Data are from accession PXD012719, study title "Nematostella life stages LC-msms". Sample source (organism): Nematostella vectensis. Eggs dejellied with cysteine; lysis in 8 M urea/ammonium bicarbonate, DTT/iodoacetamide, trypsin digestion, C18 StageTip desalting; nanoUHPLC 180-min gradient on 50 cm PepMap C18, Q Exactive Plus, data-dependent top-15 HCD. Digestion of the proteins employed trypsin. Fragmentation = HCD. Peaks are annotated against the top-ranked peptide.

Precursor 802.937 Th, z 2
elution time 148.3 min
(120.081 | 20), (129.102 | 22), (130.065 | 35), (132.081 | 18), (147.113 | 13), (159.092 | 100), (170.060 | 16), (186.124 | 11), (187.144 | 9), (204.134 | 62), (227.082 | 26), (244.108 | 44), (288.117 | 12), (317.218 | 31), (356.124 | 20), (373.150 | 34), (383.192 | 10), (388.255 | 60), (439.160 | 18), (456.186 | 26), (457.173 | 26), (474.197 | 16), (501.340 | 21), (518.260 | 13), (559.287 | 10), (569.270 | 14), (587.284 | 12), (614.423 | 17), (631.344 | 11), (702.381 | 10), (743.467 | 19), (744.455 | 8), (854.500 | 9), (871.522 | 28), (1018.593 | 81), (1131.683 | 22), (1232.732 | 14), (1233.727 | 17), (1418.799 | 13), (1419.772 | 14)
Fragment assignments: 120.081 imm F, 129.102 y1-H2O, 147.113 y1, 159.092 imm W, 186.124 y2-H2O, 204.134 y2, 244.108 b2, 288.117 GET internal, 317.218 y3, 373.150 b3, 388.255 y4, 456.186 b4-H2O, 474.197 b4, 501.340 y5, 518.260 IFQE internal, 559.287 a5, 569.270 b5-H2O, 587.284 b5, 614.423 y6, 743.467 y7, 854.500 y8-NH3, 871.522 y8, 1018.593 y9, 1131.683 y10, 1232.732 y11, 1233.727 y11 isotope, 1418.799 y13
Plausible peptides: {"WGETIFQELIALGK": "confident"}
PTMs: none | Calculated mass: 1603.8610 Da | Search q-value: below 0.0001 | Taxon: Nematostella vectensis | Observed mass: 1603.859 Da | Residues whose order the peaks leave open: none